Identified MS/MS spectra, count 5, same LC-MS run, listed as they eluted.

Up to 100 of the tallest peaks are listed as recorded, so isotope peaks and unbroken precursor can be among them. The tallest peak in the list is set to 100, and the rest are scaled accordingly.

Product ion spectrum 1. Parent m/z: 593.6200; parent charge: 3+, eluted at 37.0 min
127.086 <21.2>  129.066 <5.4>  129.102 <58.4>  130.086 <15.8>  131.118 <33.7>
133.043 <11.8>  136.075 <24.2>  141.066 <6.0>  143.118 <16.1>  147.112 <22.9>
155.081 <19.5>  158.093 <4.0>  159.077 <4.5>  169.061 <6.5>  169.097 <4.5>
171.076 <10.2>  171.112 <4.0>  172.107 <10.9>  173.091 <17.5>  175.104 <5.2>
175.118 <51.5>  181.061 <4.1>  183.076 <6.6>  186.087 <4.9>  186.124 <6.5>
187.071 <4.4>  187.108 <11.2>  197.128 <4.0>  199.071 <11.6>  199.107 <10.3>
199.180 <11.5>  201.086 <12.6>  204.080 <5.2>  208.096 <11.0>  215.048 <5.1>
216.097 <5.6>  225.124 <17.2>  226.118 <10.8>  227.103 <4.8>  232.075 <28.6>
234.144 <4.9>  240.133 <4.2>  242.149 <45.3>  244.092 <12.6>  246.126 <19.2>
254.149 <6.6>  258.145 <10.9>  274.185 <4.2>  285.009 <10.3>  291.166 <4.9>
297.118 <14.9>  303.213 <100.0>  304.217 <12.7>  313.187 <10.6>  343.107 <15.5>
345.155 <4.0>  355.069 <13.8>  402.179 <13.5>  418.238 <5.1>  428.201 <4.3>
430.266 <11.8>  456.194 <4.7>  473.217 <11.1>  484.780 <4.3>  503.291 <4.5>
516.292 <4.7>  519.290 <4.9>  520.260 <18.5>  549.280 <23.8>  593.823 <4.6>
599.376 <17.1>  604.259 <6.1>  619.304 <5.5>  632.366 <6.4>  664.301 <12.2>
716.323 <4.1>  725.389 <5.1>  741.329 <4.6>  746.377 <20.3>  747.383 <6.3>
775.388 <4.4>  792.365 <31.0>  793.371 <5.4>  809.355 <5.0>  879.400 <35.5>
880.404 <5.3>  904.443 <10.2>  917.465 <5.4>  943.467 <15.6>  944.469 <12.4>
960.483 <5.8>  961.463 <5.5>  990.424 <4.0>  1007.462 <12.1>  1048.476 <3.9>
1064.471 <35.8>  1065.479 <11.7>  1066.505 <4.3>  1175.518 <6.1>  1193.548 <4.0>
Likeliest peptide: LQAC[Carbamidomethyl]LQGQSGADMDKR selected as M+1 - 0.90
Modifications: carbamidomethylation on C4; Monoisotopic mass: 1776.8247 Da; Precursor neutral mass: 1777.838 Da (M+1 peak)
Assigned peaks:
| m/z | ion |
|---|---|
| 133.043 | imm C(cam) |
| 158.093 | y1-NH3 |
| 175.118 | y1 |
| 216.097 | int(SGA) |
| 225.124 | b2-NH3 |
| 242.149 | b2 |
| 244.092 | int(GAD) |
| 303.213 | y2 |
| 304.217 | y2 isotope |
| 313.187 | b3 |
| 345.155 | int(AC[Carbamidomethyl]L) |
| 402.179 | int(C[Carbamidomethyl]LQ) |
| 418.238 | y3 |
| 456.194 | b4-NH3 |
| 473.217 | b4 |
| 549.280 | y4 |
| 664.301 | y5 |
| 792.365 | y7 |
| 793.371 | y7 isotope |
| 879.400 | y8 |
| 880.404 | y8 isotope |
| 990.424 | y9-NH3 |
| 1007.462 | y9 |
| 1064.471 | y10 |
| 1065.479 | y10 isotope |
| 1175.518 | y11-NH3 |

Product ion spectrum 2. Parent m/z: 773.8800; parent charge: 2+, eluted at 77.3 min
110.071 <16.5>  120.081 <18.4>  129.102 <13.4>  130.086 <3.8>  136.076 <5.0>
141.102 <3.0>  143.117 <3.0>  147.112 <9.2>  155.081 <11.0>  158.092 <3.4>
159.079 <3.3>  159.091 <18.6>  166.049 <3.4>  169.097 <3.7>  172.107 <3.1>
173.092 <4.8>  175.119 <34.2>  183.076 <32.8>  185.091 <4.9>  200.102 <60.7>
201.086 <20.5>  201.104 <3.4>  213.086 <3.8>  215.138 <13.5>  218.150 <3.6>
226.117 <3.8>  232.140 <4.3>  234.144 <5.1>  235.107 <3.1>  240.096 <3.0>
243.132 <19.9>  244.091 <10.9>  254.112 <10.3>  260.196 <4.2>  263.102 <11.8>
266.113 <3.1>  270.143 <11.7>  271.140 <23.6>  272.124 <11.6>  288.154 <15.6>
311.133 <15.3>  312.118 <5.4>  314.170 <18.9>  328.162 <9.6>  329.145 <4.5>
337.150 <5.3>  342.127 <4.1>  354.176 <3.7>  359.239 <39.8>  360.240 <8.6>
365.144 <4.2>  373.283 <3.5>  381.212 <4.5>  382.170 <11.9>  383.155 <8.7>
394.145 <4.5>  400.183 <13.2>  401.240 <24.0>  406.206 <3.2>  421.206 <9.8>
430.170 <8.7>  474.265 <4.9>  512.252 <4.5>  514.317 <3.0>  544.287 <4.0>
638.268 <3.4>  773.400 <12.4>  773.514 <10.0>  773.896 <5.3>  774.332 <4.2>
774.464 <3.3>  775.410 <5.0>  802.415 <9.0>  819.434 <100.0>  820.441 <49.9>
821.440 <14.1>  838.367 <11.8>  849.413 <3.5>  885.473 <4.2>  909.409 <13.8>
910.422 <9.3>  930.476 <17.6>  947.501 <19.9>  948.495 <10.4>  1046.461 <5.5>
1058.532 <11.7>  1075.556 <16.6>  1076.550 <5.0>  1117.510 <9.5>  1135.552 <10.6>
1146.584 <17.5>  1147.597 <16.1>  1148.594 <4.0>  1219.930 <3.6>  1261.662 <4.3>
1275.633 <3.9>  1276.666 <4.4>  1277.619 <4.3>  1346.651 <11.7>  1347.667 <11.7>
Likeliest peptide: AQAEAQQPTFDALR selected as M+1 - 0.90
Modifications: none; Monoisotopic mass: 1544.7583 Da; Precursor neutral mass: 1545.745 Da (M+1 peak)
Assigned peaks:
| m/z | ion |
|---|---|
| 120.081 | imm F |
| 158.092 | y1-NH3 |
| 172.107 | a2 |
| 173.092 | int(AE-CO) |
| 175.119 | y1 |
| 183.076 | b2-NH3 |
| 200.102 | b2 |
| 201.086 | int(AE) |
| 201.104 | b2 isotope |
| 226.117 | int(QP) |
| 235.107 | int(FD-CO) |
| 254.112 | b3-NH3 |
| 263.102 | int(FD) |
| 271.140 | b3 |
| 272.124 | int(AEA) |
| 311.133 | int(QAE-H2O) |
| 328.162 | int(AQQ) |
| 329.145 | int(QAE) |
| 354.176 | int(QQP) |
| 359.239 | y3 |
| 360.240 | y3 isotope |
| 382.170 | b4-H2O |
| 383.155 | b4-NH3 |
| 400.183 | b4 |
| 474.265 | y4 |
| 802.415 | y7-NH3 |
| 819.434 | y7 |
| 820.441 | y7 isotope |
| 821.440 | y7 2nd isotope |
| 930.476 | y8-NH3 |
| 947.501 | y8 |
| 1058.532 | y9-NH3 |
| 1075.556 | y9 |
| 1076.550 | y9 isotope |
| 1146.584 | y10 |
| 1147.597 | y10 isotope |
| 1148.594 | y10 2nd isotope |
| 1275.633 | y11 |
| 1346.651 | y12 |

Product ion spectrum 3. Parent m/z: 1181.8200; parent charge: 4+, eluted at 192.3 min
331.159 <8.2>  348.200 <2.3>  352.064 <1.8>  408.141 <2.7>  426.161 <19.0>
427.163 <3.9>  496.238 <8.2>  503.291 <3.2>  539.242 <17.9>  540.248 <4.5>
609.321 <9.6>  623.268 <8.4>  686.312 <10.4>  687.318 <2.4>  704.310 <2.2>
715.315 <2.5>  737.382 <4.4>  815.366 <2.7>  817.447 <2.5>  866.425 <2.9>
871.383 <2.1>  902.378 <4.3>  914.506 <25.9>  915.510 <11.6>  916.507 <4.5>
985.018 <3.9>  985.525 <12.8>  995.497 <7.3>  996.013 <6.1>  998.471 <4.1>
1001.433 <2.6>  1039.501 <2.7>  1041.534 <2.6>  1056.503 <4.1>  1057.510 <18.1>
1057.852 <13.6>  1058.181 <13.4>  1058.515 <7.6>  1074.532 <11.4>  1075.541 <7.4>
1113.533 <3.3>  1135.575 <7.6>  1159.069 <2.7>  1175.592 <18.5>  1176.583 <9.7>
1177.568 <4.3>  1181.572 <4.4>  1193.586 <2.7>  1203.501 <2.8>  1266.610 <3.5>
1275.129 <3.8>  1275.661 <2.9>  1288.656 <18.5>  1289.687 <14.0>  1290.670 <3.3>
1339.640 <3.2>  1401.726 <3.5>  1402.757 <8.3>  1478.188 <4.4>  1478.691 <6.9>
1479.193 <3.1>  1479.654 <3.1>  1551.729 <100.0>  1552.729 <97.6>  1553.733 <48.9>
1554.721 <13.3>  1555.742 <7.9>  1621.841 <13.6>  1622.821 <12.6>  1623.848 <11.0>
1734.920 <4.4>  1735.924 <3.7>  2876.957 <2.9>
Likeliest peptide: FC[Carbamidomethyl]TGLTQIETLFKSKDYEFM[Oxidation]WNPHLGYILTC[Carbamidomethyl]PSNLGTGLR - 0.90
Modifications: carbamidomethylation on C2, oxidation on M20 and carbamidomethylation on C31; Monoisotopic mass: 4723.2913 Da; Precursor neutral mass: 4723.251 Da
Assigned peaks:
| m/z | ion |
|---|---|
| 331.159 | int(SKD) |
| 348.200 | int(PHL) |
| 408.141 | int(DYE) |
| 503.291 | y5 |
| 817.447 | y8 |
| 914.506 | y9 |
| 915.510 | y9 isotope |
| 916.507 | y9 2nd isotope |
| 985.018 | y18++ |
| 1056.503 | y10-H2O |
| 1057.510 | y10-NH3 |
| 1058.515 | y10-NH3 isotope |
| 1074.532 | y10 |
| 1075.541 | y10 isotope |
| 1175.592 | y11 |
| 1177.568 | precursor-NH3++++ |
| 1288.656 | y12 |
| 1401.726 | y13 |
| 1621.841 | y15 |
| 1734.920 | y16 |
| 1735.924 | y16 isotope |

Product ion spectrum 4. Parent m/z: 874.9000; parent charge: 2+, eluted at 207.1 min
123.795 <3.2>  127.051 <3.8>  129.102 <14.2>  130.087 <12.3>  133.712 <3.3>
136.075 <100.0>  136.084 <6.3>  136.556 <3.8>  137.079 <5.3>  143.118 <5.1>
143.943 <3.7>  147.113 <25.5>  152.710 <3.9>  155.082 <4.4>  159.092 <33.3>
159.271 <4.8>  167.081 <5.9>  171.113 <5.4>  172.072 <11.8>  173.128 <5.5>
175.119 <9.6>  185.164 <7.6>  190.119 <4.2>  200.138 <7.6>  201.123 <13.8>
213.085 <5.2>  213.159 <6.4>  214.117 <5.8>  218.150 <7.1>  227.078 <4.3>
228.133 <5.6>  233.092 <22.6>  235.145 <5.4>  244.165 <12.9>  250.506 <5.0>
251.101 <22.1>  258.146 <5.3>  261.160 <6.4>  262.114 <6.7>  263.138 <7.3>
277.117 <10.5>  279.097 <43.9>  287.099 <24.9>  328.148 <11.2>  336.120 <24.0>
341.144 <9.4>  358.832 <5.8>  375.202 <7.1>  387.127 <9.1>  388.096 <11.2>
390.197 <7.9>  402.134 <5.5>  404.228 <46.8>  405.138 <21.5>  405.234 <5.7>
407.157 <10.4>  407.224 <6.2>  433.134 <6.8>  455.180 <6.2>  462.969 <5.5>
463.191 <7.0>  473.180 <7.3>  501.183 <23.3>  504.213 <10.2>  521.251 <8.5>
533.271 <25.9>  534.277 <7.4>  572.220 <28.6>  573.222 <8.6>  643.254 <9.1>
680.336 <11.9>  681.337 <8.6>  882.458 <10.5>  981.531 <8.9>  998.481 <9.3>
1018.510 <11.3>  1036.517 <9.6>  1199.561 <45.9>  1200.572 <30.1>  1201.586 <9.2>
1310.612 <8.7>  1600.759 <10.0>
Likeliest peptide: YDGNVYENLFEWAK selected as M+1 - 0.85
Modifications: none; Monoisotopic mass: 1746.7890 Da; Precursor neutral mass: 1747.785 Da (M+1 peak)
Assigned peaks:
| m/z | ion |
|---|---|
| 129.102 | y1-H2O |
| 130.087 | y1-NH3 |
| 136.075 | imm Y |
| 137.079 | imm Y isotope |
| 147.113 | y1 |
| 159.092 | imm W |
| 172.072 | int(GN) |
| 200.138 | y2-H2O |
| 201.123 | y2-NH3 |
| 214.117 | int(NV) |
| 218.150 | y2 |
| 228.133 | int(NL) |
| 235.145 | int(VY-CO) |
| 251.101 | a2 |
| 261.160 | int(LF) |
| 263.138 | int(VY) |
| 277.117 | int(FE) |
| 279.097 | b2 |
| 287.099 | int(DGN) |
| 336.120 | b3 |
| 375.202 | int(NLF) |
| 404.228 | y3 |
| 405.234 | y3 isotope |
| 407.157 | int(YEN) |
| 433.134 | b4-NH3 |
| 533.271 | y4 |
| 534.277 | y4 isotope |
| 680.336 | y5 |
| 681.337 | y5 isotope |
| 1018.510 | y8-H2O |
| 1036.517 | y8 |
| 1199.561 | y9 |
| 1200.572 | y9 isotope |

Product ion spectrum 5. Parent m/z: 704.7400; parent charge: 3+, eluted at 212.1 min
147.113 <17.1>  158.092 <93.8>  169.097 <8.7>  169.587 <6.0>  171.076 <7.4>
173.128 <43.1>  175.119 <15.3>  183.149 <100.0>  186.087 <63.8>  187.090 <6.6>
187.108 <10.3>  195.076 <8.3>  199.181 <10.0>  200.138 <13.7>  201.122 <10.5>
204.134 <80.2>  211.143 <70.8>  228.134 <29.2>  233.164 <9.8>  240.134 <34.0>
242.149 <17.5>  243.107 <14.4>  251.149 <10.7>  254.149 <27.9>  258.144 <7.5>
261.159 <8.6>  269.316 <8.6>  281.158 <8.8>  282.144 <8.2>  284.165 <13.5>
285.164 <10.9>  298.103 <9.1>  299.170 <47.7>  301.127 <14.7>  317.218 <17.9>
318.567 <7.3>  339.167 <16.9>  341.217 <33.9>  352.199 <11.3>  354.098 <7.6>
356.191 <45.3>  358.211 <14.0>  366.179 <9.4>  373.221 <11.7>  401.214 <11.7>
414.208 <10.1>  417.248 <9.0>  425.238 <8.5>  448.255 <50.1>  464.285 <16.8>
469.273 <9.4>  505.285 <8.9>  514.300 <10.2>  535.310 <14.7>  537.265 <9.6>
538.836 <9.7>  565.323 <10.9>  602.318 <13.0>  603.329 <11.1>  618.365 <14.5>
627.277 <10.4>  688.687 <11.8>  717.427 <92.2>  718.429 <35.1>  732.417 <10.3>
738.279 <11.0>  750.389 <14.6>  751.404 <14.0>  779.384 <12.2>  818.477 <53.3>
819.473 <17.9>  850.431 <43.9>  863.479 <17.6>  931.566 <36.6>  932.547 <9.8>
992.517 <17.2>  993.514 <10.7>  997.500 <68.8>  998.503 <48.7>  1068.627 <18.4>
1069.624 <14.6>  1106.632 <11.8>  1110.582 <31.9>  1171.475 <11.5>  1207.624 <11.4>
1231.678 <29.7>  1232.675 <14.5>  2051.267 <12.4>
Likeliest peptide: NALQNIILYHLTPGVFIGK selected as M+1 - 0.85
Modifications: none; Monoisotopic mass: 2110.1939 Da; Precursor neutral mass: 2111.198 Da (M+1 peak)
Assigned peaks:
| m/z | ion |
|---|---|
| 147.113 | y1 |
| 158.092 | a2 |
| 186.087 | b2 |
| 187.090 | b2 isotope |
| 187.108 | y2-NH3 |
| 204.134 | y2 |
| 254.149 | int(PGV) |
| 281.158 | b3-H2O |
| 282.144 | b3-NH3 |
| 299.170 | b3 |
| 317.218 | y3 |
| 341.217 | int(NII) |
| 352.199 | int(HLT) |
| 356.191 | int(LQN) |
| 401.214 | int(PGVF) |
| 417.248 | int(GVFI) |
| 464.285 | y4 |
| 469.273 | int(LQNI) |
| 514.300 | int(PGVFI) |
| 717.427 | y7 |
| 718.429 | y7 isotope |
| 818.477 | y8 |
| 819.473 | y8 isotope |
| 931.566 | y9 |
| 1068.627 | y10 |
| 1069.624 | y10 isotope |
| 1231.678 | y11 |
| 1232.675 | y11 isotope |

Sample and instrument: The sample is from Homo sapiens. Sample details: material: colon mucosa biopsy (sigmoid); clinical group: healthy control; method: nanoLC C18, Q Exactive Plus, positive DDA, label-free. The digestion used trypsin. Precursors were fragmented using HCD.